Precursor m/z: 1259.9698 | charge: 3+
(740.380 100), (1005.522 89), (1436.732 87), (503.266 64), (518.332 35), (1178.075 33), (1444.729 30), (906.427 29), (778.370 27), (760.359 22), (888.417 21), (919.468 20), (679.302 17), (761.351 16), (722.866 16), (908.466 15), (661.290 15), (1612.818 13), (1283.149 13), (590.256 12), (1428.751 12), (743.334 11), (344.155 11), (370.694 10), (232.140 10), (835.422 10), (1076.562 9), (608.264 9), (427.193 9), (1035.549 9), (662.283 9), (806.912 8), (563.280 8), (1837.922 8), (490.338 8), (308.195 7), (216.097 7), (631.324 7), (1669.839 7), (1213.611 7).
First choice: SQQTYAVQPPLPLPGFESPAGPAPSPSAPPAPPWQGR, fairly confident, 90%
Monoisotopic mass: 3776.8951 Da
Precursor mass error: -2.0 ppm
Matched intensity: 91%
Protein match: Transcriptional enhancer factor TEF-3 (TEAD4, Q15561)
Protein positions: 181-217
Peak identities:
mz,ion
740.380,y6
1005.522,y9
1436.732,y29^2+
503.266,y9^2+
518.332,internal PPLPL
1178.075,y24^2+
1444.729,y14
906.427,b8
778.370,b7
760.359,b7-18
888.417,b8-18
919.468,y19^2+
679.302,b6
722.866,y14^2+
908.466,y8
661.290,b6-18
1612.818,y16
1283.149,y26^2+
590.256,b5-18
344.155,b3
370.694,y6^2+
232.140,y2
835.422,y17^2+
1076.562,y10
608.264,b5
427.193,b4-18
806.912,y16^2+
1837.922,y19
308.195,internal PPL
216.097,b2
1669.839,y17
1213.611,b11

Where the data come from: The sample was prepared from Homo sapiens. Spectra were acquired by HCD fragmentation.